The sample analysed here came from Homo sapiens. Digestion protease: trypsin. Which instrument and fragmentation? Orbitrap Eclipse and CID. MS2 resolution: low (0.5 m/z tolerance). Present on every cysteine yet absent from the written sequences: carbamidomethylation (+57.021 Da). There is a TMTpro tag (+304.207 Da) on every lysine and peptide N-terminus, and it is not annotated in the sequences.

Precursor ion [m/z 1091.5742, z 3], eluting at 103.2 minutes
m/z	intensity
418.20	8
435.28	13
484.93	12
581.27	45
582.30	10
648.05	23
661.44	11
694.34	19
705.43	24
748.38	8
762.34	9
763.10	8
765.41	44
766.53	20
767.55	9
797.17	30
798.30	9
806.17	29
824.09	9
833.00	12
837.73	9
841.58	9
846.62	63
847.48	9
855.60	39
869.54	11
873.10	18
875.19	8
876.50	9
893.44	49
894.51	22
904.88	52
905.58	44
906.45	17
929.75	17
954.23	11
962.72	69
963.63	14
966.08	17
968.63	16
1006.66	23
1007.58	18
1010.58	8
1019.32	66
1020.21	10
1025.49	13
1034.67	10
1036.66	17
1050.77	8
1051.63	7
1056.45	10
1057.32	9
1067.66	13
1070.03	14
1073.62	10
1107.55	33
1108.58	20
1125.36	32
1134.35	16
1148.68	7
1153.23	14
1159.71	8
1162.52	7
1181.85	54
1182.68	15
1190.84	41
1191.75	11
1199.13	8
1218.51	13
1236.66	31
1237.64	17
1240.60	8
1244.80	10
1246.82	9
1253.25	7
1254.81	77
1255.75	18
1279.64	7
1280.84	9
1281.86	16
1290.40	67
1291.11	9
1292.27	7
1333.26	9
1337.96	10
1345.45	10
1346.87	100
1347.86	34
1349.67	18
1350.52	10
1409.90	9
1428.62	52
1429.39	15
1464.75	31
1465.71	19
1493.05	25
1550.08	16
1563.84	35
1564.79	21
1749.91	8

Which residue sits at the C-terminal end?
Arginine, i.e. R.

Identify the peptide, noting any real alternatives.
DIQHAVVNLDNSVVDLETLQALYENR
Confidence in the match: 0.99

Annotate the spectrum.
[(1346.87, "b22 2+"), (1254.81, "b20 2+"), (962.72, "b15 2+"), (1290.40, "b21 2+"), (1019.32, "b16 2+"), (846.62, "b13-H2O 2+"), (1181.85, "b19-H2O 2+ or b8"), (1428.62, "b23 2+"), (904.88, "b14 2+"), (893.44, "y7"), (581.27, "y4"), (765.41, "y6"), (1190.84, "b19 2+"), (855.60, "b13 2+"), (1563.84, "y13"), (1107.55, "y9"), (1236.66, "y10"), (1464.75, "y12"), (806.17, "b12 2+"), (1493.05, "b24 2+"), (705.43, "b10 2+"), (1006.66, "y8"), (648.05, "b9 2+"), (894.51, "y7 isotope"), (1564.79, "y13 isotope"), (766.53, "y6 isotope"), (1108.58, "y9 isotope"), (694.34, "y5"), (1465.71, "y12 isotope"), (1349.67, "y11"), (1007.58, "y8 isotope"), (1237.64, "y10 isotope"), (1550.08, "b25 2+"), (1134.35, "b18 2+"), (968.63, "b6"), (1153.23, "y20 2+"), (435.28, "b5 2+"), (1067.66, "b7"), (484.93, "b6 2+"), (661.44, "b3"), (869.54, "b5"), (582.30, "y4 isotope"), (1350.52, "y11 isotope"), (1337.96, "b22-H2O 2+"), (1409.90, "b10"), (762.34, "b11 2+"), (1749.91, "y15"), (748.38, "y6-NH3"), (418.20, "y3")]

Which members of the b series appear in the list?
b3, b5, b6, b7, b9, b10, b11, b12, b13, b14, b15, b16, b18, b19, b20, b21, b22, b23, b24 and b25.

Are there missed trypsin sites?
Count: 0.